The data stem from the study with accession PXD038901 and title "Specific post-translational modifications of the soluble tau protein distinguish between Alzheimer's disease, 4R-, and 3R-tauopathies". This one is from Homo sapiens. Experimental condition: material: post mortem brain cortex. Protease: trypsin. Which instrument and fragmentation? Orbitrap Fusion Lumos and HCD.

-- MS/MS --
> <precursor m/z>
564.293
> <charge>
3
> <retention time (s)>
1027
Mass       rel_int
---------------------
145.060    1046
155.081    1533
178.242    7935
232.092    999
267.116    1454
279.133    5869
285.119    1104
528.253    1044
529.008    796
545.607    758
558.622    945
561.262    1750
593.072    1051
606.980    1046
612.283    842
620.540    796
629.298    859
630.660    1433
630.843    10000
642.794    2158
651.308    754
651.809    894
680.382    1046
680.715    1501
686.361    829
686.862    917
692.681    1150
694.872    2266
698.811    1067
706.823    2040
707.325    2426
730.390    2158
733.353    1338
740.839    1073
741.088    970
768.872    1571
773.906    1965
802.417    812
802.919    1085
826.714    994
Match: SGSAQPRPPSVVHESR (prob. 0.90)
Formula: C70H115N25O24
Monoisotopic mass: 1689.8547 Da
Specificity: one end was not made by the enzyme
Identified fragments:
145.060 b2
232.092 b3
285.119 b4-H2O
528.253 y4
630.843 y11++
686.361 y12-NH3++
686.862 y12-NH3++ M+1
694.872 y12++
730.390 y13++
773.906 y14++
802.417 y15++
802.919 y15++ M+1